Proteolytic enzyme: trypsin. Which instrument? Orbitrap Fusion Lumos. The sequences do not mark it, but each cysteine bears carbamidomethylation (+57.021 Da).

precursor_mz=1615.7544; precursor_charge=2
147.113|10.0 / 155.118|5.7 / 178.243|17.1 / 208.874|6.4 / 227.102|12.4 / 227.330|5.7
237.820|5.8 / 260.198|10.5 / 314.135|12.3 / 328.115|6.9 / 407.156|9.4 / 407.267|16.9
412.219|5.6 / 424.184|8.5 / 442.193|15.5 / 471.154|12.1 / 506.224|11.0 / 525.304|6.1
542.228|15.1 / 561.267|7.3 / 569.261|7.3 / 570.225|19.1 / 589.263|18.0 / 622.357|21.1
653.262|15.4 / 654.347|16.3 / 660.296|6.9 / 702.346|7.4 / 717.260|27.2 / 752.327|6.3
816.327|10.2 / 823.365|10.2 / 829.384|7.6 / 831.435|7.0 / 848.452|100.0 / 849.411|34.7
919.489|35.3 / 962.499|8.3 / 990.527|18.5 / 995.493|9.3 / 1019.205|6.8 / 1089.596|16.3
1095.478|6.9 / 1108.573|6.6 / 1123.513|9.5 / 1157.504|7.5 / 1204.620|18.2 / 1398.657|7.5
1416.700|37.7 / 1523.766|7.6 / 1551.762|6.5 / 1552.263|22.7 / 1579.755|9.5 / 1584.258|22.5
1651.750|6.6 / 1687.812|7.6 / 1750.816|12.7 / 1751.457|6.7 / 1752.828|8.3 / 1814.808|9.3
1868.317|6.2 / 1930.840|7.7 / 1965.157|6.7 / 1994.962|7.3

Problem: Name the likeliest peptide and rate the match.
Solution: {"[Gln->pyro-Glu]-QPDM[Oxidation]VM[Oxidation]VAVHLNETAYPDDVAAPESQFIK": 0.99}

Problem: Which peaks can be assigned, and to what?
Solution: y7 848.45, y13 1416.70, y8 919.49, b6 717.26, y5 622.36, b5 570.23, y9 990.53, y11 1204.62, PESQF internal 589.26, y3 407.27, y10 1089.60, PESQ internal 442.19, b6-CH4SO 653.26, a5 542.23, b16-CH4SO 1750.82, PE internal 227.10, PES internal 314.14, b4 471.15, b5-CH4SO 506.22, y2 260.20, b7 816.33, b8-CH4SO 823.37, y1 147.11, y14 1579.76, b4-CH4SO 407.16, b16 1814.81, PESQFI internal 702.35, PDDVAA internal 569.26, y7-NH3 831.44, PDD internal 328.12, b15 1651.75, b7-CH4SO 752.33

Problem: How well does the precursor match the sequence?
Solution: The error is -0.2 ppm, given a calculated m/z of 1615.7547.

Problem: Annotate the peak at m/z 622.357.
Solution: Ion y5 is the peak at m/z 622.357: the last 5 residues (SQFIK), charge 1+.